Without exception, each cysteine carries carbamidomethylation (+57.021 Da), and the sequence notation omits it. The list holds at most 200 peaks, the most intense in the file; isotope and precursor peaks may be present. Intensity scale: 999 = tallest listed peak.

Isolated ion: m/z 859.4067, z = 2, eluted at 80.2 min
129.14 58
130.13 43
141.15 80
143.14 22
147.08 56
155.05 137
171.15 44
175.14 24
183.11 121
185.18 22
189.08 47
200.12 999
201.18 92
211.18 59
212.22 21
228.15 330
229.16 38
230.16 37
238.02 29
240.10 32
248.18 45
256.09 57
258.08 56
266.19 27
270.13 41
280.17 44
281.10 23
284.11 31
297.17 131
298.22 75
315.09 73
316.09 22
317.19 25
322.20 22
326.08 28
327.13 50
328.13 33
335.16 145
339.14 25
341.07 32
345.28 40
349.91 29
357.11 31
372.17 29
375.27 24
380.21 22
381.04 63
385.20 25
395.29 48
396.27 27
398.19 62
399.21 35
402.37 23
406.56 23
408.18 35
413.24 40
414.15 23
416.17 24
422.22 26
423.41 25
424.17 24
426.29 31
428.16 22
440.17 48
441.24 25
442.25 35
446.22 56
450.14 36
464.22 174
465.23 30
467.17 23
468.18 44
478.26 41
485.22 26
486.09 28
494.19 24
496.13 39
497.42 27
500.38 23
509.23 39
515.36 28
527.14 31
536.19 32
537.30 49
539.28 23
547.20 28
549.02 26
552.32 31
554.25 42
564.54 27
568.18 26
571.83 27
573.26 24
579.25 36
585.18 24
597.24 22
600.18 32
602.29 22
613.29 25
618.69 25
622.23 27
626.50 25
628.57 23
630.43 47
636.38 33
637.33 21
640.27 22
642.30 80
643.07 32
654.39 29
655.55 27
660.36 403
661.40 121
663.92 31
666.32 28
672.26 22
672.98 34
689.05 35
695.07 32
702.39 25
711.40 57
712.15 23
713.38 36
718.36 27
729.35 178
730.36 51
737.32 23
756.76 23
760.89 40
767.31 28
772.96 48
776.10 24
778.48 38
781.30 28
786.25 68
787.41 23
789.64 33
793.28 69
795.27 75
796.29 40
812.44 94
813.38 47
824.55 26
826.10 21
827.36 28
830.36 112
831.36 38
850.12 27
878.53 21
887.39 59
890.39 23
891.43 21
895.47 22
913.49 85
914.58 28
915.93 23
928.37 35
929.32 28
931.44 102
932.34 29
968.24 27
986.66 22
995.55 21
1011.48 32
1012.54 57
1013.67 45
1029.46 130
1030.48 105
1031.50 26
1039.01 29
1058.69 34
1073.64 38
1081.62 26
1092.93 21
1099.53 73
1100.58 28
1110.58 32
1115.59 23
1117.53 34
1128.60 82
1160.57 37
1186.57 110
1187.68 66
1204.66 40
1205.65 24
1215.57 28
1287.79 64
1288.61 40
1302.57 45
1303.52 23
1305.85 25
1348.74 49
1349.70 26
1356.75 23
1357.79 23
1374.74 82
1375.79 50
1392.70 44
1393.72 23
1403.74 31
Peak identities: 147.08 is y1 +K, 248.18 is y2 +T, 335.16 is y3 +S, 464.22 is y4 +E, 660.36 is y6 +PV, 827.36 is y7 +S[Phospho], 928.37 is y8 +T, 1029.46 is y9 +T, 1128.60 is y10 +V, 1215.57 is y11 +S, 1302.57 is y12 +S, 228.15 is b2 +NI, 315.09 is b3 +S, 416.17 is b4 +T, 317.19 is y3-H2O, 642.30 is y6-H2O, 729.35 is y7-H3PO4, 830.36 is y8-H3PO4, 931.44 is y9-H3PO4, 1011.48 is y9-H2O, 1117.53 is y11-H3PO4, 1204.66 is y12-H3PO4, 1392.70 is y14-H3PO4, 211.18 is b2-NH3, 297.17 is b3-H2O, 398.19 is b4-H2O, 485.22 is b5-H2O, 573.26 is b6-NH3, 200.12 is a2, 465.23 is y4 13C, 730.36 is y7-H3PO4 13C, 831.36 is y8-H3PO4 13C, 932.34 is y9-H3PO4 13C, 1205.65 is y12-H3PO4 13C, 1303.52 is y12 13C, 1393.72 is y14-H3PO4 13C
Best candidate: NISTSSVTTS[Phospho]PVESTK (likely, 75%) or NISTSSVTT[Phospho]SPVESTK (long shot, 20%)
Species: Saccharomyces cerevisiae | Observed mass: 1716.799 Da

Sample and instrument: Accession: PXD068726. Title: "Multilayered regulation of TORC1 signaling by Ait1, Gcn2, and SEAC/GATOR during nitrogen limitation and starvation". Source species: Saccharomyces cerevisiae. The proteins had been digested by trypsin. The data come from Orbitrap Fusion Lumos. MS2 resolution: low (0.5 m/z tolerance).